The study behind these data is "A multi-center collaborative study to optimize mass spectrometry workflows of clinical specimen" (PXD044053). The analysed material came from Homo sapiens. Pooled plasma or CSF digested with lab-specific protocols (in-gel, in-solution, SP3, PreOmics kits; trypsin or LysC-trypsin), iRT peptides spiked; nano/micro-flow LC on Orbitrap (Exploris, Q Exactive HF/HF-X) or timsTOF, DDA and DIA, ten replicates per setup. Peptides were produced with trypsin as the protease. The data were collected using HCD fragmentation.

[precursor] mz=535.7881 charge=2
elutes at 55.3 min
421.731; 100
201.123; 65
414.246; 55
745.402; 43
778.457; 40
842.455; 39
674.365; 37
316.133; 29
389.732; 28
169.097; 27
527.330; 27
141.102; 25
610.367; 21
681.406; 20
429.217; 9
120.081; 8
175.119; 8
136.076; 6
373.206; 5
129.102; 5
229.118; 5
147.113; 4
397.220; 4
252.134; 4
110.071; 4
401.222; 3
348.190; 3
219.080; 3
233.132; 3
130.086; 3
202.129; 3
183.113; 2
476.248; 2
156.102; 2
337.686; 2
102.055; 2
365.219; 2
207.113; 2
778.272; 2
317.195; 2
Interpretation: DIPAM[Oxidation]LPAAR [high]
Elemental formula: C46H79N13O14S | Calculated mass: 1069.5590 Da | Precursor mass error: +2.5 ppm | Share of listed intensity explained: 91% | Backbone bonds with an ion: 7 of 9 | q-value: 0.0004 | Protein's organism: Homo sapiens | Order not shown by the fragments: D1-I2
Marked peaks: 175.119 [y1] | 317.195 [y3] | 414.246 [y4] | 527.330 [y5] | 674.365 [y6] | 337.686 [y6²⁺] | 745.402 [y7] | 373.206 [y7²⁺] | 842.455 [y8] | 421.731 [y8²⁺] | 229.118 [b2] | 397.220 [y4-NH3] | 610.367 [y6-CH4SO] | 681.406 [y7-CH4SO] | 778.457 [y8-CH4SO] | 389.732 [y8-CH4SO²⁺] | 201.123 [a2] | 141.102 [int(PA-CO)] | 169.097 [int(PA)] | 219.080 [int(AM[Oxidation])] | 316.133 [int(PAM[Oxidation])] | 429.217 [int(IPAM[Oxidation])]